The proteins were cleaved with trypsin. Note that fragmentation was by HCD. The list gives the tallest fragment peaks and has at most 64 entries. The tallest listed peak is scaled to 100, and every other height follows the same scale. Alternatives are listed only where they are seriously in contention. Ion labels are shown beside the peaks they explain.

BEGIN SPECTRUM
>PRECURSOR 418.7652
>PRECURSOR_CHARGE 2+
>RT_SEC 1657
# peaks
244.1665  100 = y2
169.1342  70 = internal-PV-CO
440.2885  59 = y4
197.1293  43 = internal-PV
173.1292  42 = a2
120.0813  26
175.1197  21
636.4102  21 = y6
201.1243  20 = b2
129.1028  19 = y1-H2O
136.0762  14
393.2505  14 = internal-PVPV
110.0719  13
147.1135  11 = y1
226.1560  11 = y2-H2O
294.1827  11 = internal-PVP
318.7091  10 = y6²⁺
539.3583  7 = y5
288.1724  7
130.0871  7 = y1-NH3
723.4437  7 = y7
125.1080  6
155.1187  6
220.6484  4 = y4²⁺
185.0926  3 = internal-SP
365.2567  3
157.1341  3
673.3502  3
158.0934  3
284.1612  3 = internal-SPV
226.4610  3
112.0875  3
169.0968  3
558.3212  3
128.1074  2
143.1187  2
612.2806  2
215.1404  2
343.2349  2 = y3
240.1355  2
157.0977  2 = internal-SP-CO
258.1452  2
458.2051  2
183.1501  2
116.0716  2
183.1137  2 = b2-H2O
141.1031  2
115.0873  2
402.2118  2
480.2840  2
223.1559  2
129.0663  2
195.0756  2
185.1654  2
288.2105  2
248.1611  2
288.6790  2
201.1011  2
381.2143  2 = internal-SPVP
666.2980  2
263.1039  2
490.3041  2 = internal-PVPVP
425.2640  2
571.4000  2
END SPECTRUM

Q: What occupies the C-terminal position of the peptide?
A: Lysine, i.e. K.

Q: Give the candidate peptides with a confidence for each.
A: LSPVPVPK
Assignment confidence: 99%

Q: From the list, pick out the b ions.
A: b2.

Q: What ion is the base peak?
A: m/z 244.1665 is assigned as y2, that is, the last 2 residues (PK), charge 1+.

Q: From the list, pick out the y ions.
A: y1, y2, y3, y4, y5, y6 and y7.

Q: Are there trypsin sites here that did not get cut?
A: The peptide contains none.